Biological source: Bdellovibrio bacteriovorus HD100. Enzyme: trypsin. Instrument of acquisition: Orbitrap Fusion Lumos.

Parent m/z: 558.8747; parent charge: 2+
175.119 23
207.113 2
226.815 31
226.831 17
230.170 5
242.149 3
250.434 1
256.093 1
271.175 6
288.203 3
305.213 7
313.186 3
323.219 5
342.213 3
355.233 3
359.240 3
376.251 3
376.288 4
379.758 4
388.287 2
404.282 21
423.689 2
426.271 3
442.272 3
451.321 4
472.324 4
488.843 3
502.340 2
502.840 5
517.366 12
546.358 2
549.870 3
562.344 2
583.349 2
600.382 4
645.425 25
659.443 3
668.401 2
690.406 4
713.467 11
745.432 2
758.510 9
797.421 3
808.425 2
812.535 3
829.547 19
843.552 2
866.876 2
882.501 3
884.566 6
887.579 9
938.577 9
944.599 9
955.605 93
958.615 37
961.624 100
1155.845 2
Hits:
1) (+304.21)-VIQLAIR (secure)
Elemental formula: C45[13C]7H94N12[15N]2O12
Theoretical neutral mass: 1115.7351 Da
Cleavages seen: 6 of 6
Observed mass: 1115.735 Da
Assignments: 645.425 -> b3, 175.119 -> y1, 404.282 -> b1, 829.547 -> b5, 517.366 -> b2, 713.467 -> y6, 758.510 -> b4, 305.213 -> tag ion, 271.175 -> y2-NH3, 600.382 -> y5, 376.288 -> a1, 472.324 -> y4, 313.186 -> internal-QLA, 426.271 -> internal-IQLA, 355.233 -> internal-IQL, 342.213 -> y3-NH3, 549.870 -> precursor-H2O²⁺, 359.240 -> y3, 288.203 -> y2